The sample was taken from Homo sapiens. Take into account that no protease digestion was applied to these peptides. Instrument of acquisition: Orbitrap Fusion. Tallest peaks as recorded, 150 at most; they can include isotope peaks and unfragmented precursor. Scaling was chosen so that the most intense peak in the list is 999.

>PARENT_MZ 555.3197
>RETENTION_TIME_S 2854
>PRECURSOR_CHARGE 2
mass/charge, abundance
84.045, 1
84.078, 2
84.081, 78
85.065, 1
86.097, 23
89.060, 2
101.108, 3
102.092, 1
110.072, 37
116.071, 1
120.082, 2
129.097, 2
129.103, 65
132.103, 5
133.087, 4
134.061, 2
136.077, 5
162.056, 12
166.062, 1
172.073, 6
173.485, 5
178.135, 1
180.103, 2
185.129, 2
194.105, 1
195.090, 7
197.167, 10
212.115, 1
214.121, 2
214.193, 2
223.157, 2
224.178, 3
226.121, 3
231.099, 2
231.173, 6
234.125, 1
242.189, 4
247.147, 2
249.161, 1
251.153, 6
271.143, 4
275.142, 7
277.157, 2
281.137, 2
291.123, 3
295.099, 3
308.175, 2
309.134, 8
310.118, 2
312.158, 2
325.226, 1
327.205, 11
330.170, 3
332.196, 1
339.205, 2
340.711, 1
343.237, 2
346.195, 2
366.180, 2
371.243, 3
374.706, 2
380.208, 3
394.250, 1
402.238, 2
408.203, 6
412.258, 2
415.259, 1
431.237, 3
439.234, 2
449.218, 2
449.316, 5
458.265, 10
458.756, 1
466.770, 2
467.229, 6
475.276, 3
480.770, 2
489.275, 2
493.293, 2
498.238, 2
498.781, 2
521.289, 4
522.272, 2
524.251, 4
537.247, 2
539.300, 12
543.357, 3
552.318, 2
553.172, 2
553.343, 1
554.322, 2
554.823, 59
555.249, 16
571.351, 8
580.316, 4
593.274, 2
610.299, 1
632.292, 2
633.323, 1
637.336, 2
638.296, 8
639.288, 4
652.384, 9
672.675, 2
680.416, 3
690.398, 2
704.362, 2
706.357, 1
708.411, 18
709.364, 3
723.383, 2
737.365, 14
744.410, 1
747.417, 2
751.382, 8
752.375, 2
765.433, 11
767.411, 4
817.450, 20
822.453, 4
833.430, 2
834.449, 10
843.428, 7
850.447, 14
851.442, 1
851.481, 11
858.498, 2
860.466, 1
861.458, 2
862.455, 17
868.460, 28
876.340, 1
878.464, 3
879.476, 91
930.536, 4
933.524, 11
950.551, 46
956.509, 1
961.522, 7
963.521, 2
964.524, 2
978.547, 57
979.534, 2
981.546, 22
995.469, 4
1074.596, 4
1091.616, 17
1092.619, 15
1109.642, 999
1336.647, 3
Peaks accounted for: 132.103: y1 +L, 231.173: y2 +V, 402.238: y4 +GN, 539.300: y5 +H, 652.384: y6 +I, 767.411: y7 +D, 868.460: y8 +T, 981.546: y9 +L, 242.189: b2 +KL, 343.237: b3 +T, 458.265: b4 +D, 571.351: b5 +I, 708.411: b6 +H, 765.433: b7 +G, 879.476: b8 +N, 978.547: b9 +V, 327.205: y3-H2O, 522.272: y5-NH3, 850.447: y8-H2O, 224.178: b2-H2O, 325.226: b3-H2O, 553.343: b5-H2O, 690.398: b6-H2O, 346.195: b6-NH3²⁺, 747.417: b7-H2O, 374.706: b7-NH3²⁺, 862.455: b8-NH3, 431.237: b8-H2O²⁺, 961.522: b9-NH3, 480.770: b9-H2O²⁺, 101.108: a1, 214.193: a2, 543.357: a5, 680.416: a6, 851.481: a8, 950.551: a9, 1109.642: prec, 271.143: int. GNV, 308.175: int. IHG, 309.134: int. HGN, 312.158: int. LTD-H2O, 330.170: int. LTD, 366.180: int. DIH, 408.203: int. HGNV, 467.229: int. TDIH, 84.081: immonium K-NH3, 86.097: immonium L/I, 110.072: immonium H
Sequence: KLTDIHGNVL
Match confidence: 0.99
PTMs: none; Calculated monoisotopic mass: 1108.6241 Da; Error: +0.7 ppm; Intensity explained: 77%; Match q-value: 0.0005; Protein match: 3'(2'),5'-bisphosphate nucleotidase 1 (BPNT1, O95861); Residues: 261-270